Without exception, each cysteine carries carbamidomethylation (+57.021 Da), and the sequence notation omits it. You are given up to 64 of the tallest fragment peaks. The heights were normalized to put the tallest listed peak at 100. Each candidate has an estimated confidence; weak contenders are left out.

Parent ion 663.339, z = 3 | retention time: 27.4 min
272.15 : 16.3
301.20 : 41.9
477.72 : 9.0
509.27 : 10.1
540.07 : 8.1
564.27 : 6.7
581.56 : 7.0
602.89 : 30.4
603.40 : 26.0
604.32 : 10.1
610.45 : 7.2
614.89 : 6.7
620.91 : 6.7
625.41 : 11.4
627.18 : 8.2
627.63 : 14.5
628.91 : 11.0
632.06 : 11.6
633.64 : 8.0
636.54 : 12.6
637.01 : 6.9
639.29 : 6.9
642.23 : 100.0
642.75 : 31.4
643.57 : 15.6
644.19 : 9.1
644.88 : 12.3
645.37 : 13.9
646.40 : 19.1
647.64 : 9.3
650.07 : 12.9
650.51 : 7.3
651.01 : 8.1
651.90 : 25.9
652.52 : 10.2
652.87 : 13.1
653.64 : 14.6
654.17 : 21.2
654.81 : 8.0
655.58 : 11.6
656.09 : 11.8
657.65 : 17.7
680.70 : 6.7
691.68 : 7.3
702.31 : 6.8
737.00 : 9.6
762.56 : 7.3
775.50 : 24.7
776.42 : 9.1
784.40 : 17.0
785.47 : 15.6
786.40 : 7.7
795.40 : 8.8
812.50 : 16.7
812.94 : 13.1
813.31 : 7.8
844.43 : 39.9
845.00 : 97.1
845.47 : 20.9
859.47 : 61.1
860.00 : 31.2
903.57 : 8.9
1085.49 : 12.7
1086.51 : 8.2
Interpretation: RNHGM(ox)GDTSIKFEVVPGK [strong, 90%]
Modified residues: oxidation on M5 | Elemental formula: C85H138N26O27S | Share of listed intensity explained: 27% | Bonds covered: 7 of 17 | Source protein: Microprocessor complex subunit DGCR8 (DGCR8, Q8WYQ5) | Taxon: Homo sapiens | Measured neutral mass: 1986.995 Da | Stretches of unproven order: R1-N2, H3-G4, M5-D7, T8-I10, F12-V15, P16-G17
Fragment annotation:
272.15 : 16.3 "?"
301.20 : 41.9 "y(3)"
477.72 : 9.0 "?"
509.27 : 10.1 "?"
540.07 : 8.1 "?"
564.27 : 6.7 "?"
581.56 : 7.0 "?"
602.89 : 30.4 "y(11) 2+"
603.40 : 26.0 "?"
604.32 : 10.1 "?"
610.45 : 7.2 "y(6)-H2O"
614.89 : 6.7 "b(17) 3+"
620.91 : 6.7 "?"
625.41 : 11.4 "?"
627.18 : 8.2 "?"
627.63 : 14.5 "?"
628.91 : 11.0 "?"
632.06 : 11.6 "?"
633.64 : 8.0 "?"
636.54 : 12.6 "?"
637.01 : 6.9 "?"
639.29 : 6.9 "?"
642.23 : 100.0 "?"
642.75 : 31.4 "?"
643.57 : 15.6 "?"
644.19 : 9.1 "?"
644.88 : 12.3 "?"
645.37 : 13.9 "?"
646.40 : 19.1 "?"
647.64 : 9.3 "?"
650.07 : 12.9 "?"
650.51 : 7.3 "?"
651.01 : 8.1 "?"
651.90 : 25.9 "?"
652.52 : 10.2 "?"
652.87 : 13.1 "?"
653.64 : 14.6 "?"
654.17 : 21.2 "?"
654.81 : 8.0 "?"
655.58 : 11.6 "?"
656.09 : 11.8 "?"
657.65 : 17.7 "prec-H2O 3+"
680.70 : 6.7 "?"
691.68 : 7.3 "?"
702.31 : 6.8 "?"
737.00 : 9.6 "?"
762.56 : 7.3 "y(14) 2+"
775.50 : 24.7 "y(7)"
776.42 : 9.1 "y(7) 13C"
784.40 : 17.0 "b(7)"
785.47 : 15.6 "?"
786.40 : 7.7 "?"
795.40 : 8.8 "?"
812.50 : 16.7 "?"
812.94 : 13.1 "?"
813.31 : 7.8 "?"
844.43 : 39.9 "b(15) 2+"
845.00 : 97.1 "?"
845.47 : 20.9 "?"
859.47 : 61.1 "y(16) 2+"
860.00 : 31.2 "?"
903.57 : 8.9 "y(8)"
1085.49 : 12.7 "b(10)"
1086.51 : 8.2 "b(10) 13C"

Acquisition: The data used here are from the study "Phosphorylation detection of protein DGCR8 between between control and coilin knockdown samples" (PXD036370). The origin of the sample is Homo sapiens. SDS-PAGE band of DGCR8 excised, reduced with DTT, alkylated with iodoacetamide, in-gel trypsin digested; nanoLC C18 90 min gradient; Orbitrap Fusion positive mode DDA, Orbitrap MS1, ion trap CID MS/MS. Sample conditions: material: DGCR8 protein gel band; genotype: coilin knockdown; extract: in-gel tryptic digest. The proteins had been digested by trypsin. Instrument used: Orbitrap Fusion. Fragmentation used: CID. Fragment m/z values are accurate only to about 0.5.